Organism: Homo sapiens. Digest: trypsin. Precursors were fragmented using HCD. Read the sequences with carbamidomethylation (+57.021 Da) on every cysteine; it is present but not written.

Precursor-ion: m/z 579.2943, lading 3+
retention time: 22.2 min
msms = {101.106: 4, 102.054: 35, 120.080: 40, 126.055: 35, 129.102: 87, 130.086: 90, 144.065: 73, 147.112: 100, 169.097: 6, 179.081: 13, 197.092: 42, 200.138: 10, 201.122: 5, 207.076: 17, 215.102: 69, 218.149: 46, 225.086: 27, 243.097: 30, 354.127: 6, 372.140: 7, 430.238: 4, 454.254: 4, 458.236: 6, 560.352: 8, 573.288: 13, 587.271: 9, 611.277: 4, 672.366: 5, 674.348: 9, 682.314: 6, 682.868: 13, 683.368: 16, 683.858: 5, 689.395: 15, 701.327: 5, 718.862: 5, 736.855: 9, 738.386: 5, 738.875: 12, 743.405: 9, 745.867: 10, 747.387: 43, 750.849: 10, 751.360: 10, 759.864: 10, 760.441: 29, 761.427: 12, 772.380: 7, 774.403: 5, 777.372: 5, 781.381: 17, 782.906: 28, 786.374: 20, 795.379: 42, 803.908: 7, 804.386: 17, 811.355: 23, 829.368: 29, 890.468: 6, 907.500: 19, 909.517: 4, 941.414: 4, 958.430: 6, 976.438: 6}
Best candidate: [Acetyl]-EAETRAEFAERSVAK
Confidence: 0.99
Modified residues: acetylation on the N-terminus | Elemental formula: C73H118N22O27 | Error: +4.3 ppm | Explained intensity: 78% | Bond coverage: 9 of 14 | Neutral mass: 1734.861 Da
Marked peaks:
imm. K 101.11
imm. E 102.05
imm. F 120.08
y1-H2O+ 129.10
y1-NH3+ 130.09
a1+ 144.07
y1+ 147.11
y2-H2O+ 200.14
y2-NH3+ 201.12
a2+ 215.10
y2+ 218.15
b2-H2O+ 225.09
b2+ 243.10
b3-H2O+ 354.13
b3+ 372.14
y8++ 454.25
int. AETR 458.24
y5+ 560.35
prec-H2O+++ 573.29
b5-H2O+ 611.28
y6-NH3+ 672.37
y12-NH3++ 674.35
b6-H2O+ 682.31
y12++ 682.87
y12++ isotope 683.37
y6+ 689.40
b12-H2O++ 701.33
y13-H2O++ 738.39
y13-NH3++ 738.88
y7-NH3+ 743.41
y13++ 747.39
b13++ 759.86
y14++ 782.91
b14-H2O++ 786.37
b14++ 795.38
b7-H2O+ 811.36
b7+ 829.37
y8-NH3+ 890.47
y8+ 907.50
b8-H2O+ 958.43
b8+ 976.44